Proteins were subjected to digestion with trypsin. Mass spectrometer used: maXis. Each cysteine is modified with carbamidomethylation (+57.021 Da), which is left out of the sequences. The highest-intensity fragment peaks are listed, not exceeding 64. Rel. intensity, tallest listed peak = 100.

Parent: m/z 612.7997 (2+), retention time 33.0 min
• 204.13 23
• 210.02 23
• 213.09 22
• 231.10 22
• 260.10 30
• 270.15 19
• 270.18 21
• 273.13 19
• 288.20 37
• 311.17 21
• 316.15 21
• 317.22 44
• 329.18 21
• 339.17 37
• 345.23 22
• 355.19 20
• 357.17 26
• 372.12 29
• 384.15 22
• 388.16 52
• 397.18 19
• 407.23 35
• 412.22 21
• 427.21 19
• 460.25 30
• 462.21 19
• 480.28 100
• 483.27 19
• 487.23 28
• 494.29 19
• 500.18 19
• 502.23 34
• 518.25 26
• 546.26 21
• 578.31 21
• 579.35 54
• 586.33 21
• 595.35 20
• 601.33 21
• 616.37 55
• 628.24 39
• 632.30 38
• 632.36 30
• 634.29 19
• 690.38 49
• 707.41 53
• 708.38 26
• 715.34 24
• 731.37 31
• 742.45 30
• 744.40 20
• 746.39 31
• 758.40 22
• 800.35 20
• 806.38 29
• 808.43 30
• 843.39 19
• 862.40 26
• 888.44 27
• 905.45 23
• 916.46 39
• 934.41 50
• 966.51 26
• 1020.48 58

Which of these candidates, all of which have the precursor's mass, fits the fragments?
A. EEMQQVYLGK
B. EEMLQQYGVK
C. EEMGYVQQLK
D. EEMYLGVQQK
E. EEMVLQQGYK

Result: A, EEMQQVYLGK.

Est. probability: 0.99
Interpreted peaks: 204.13 is y2+ +GK, 317.22 is y3+ +L, 480.28 is y4+ +Y, 579.35 is y5+ +V, 707.41 is y6+ +Q, 966.51 is y8+ +MQ, 690.38 is y6-NH3+, 372.12 is b3-H2O+, 500.18 is b4-H2O+, 628.24 is b5-H2O+, 231.10 is a2+, 388.16 is internal-MQQ, 487.23 is internal-MQQV